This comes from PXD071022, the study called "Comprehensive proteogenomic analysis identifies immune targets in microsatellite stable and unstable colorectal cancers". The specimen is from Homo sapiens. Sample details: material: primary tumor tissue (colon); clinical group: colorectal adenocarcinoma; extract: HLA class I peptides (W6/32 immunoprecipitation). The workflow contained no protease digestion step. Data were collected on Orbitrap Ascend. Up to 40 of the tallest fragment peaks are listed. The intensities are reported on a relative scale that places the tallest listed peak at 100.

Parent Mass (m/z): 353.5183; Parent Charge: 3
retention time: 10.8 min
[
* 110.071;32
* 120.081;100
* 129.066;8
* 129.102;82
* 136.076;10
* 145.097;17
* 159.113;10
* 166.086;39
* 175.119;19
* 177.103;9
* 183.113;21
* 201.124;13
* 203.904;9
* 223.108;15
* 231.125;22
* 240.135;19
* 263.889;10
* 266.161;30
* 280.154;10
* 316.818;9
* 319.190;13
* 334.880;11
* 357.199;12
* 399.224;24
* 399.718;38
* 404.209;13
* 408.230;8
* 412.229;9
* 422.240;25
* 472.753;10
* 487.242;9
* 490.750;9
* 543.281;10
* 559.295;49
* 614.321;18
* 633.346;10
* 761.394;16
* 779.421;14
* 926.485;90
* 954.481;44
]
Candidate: NEQKHKAGF (99%)
Mass error: +2.4 ppm
Explained intensity: 50%
Backbone bonds with an ion: 6 of 8
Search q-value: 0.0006
Precursor neutral mass: 1057.533 Da
Order not shown by the fragments: Q3-K4, K6-A7
Assigned peaks: imm H = 110.071; imm F = 120.081; int(AG) = 129.066; y1 = 166.086; y2 = 223.108; int(KH) = 266.161; y5(2+) = 280.154; y7-NH3(2+) = 399.718; y7(2+) = 408.230; y4 = 422.240; y8(2+) = 472.753; y5 = 559.295; y8-H2O = 926.485